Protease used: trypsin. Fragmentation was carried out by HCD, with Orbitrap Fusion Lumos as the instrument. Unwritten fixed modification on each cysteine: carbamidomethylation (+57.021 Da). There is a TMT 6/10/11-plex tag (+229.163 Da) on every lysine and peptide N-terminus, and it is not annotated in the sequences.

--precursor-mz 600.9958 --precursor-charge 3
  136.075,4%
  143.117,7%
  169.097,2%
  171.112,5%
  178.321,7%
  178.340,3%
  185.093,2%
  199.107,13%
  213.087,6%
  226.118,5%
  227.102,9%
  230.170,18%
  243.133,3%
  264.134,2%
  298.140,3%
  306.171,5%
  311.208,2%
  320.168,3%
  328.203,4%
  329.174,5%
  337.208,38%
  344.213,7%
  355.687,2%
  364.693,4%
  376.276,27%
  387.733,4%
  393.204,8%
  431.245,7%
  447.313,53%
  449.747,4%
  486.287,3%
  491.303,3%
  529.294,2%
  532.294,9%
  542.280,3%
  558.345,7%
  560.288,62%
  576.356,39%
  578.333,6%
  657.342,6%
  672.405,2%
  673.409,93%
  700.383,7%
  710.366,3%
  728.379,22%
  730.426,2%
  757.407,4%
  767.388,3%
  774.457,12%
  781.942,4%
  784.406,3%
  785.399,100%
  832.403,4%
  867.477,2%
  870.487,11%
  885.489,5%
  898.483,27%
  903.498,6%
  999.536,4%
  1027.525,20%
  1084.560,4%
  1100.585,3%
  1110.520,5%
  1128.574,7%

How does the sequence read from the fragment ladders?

Converting the precursor at m/z 600.9958 (3+) to neutral mass gives 1799.966 Da.

The y ions, taken from the C-terminus, build up from water plus a proton (19.018):
y1 376.276: +357.258 = K(+229.16)
y2 447.313: +71.037 = A
y3 576.356: +129.043 = E
y4 673.409: +97.053 = P
y5 774.457: +101.048 = T
y6 903.498: +129.041 = E
What remains between the final y ion and the whole peptide (MH+)? 897.47 = an open gap

The b ions, taken from the N-terminus, build up from a proton (1.007):
b1 344.213: +343.206 = N with the terminal +229.16
b2 431.245: +87.032 = S
b3 560.288: +129.043 = E
b4 657.342: +97.054 = P
b5 728.379: +71.037 = A
b6 785.399: +57.020 = G
b7 898.483: +113.084 = L/I
b8 1027.525: +129.042 = E
b9 1128.574: +101.049 = T

Peptide: NSEPAGLETPEAK | calculated mass: 1799.967 Da. The mass differences alone cannot distinguish L from I.

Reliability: 0.99
Interpreted peaks:
785.399	b6
673.409	y4
560.288	b3
447.313	y2
576.356	y3
337.208	y4 2+
376.276	y1
898.483	b7
728.379	b5
1027.525	b8
230.170	intact tag
199.107	int(TP)
774.457	y5
870.487	a7
227.102	int(EP)
532.294	a3
143.117	int(GL-CO)
431.245	b2
344.213	b1
558.345	y3-H2O
1128.574	b9
700.383	a5
657.342	b4
903.498	y6
226.118	int(PAG)
171.112	int(GL)
885.489	y6-H2O
757.407	a6
387.733	y5 2+
328.203	y4-H2O 2+
999.536	a8
243.133	int(LE)
542.280	b3-H2O
298.140	int(EPA)
767.388	b6-H2O
710.366	b5-H2O
1100.585	a9
169.097	int(PA)